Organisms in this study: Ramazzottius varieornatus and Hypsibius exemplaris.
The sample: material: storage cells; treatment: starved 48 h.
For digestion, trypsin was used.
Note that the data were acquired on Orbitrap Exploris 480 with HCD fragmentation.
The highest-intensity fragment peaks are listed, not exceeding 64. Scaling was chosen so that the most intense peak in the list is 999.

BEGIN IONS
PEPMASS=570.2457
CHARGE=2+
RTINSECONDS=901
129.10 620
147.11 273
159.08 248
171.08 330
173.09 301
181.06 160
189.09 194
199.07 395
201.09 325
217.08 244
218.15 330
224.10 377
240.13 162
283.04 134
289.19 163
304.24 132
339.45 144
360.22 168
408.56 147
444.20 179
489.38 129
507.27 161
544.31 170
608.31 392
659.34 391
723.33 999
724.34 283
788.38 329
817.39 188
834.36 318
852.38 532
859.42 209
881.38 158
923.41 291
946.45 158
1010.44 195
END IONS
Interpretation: ESAEDTM[+15.9949]AAAK (confidence 99%)
Modifications: oxidation on M7; Molecular formula: C44H74N12O21S; Calculated monoisotopic mass: 1138.4812 Da; Precursor error: -3.8 ppm; Cleavages seen: 10 of 10; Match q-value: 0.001; Source protein: LEA10 (RvY_02596-1, A0A1D1UR32); Position in protein: 106-116; Observed mass: 1138.477 Da; Order taken from the database: none
Marked peaks: [(723.33, "y7"), (129.10, "y1-H2O"), (852.38, "y8"), (199.07, "b2-H2O"), (608.31, "y6"), (659.34, "y7-CH4SO"), (218.15, "y2"), (788.38, "y8-CH4SO"), (201.09, "AE internal"), (834.36, "y8-H2O"), (173.09, "AE-CO internal"), (923.41, "y9"), (147.11, "y1"), (159.08, "SA internal"), (217.08, "b2"), (859.42, "y9-CH4SO"), (1010.44, "y10"), (189.09, "a2"), (544.31, "y6-CH4SO"), (360.22, "y4"), (289.19, "y3"), (507.27, "y5"), (946.45, "y10-CH4SO")]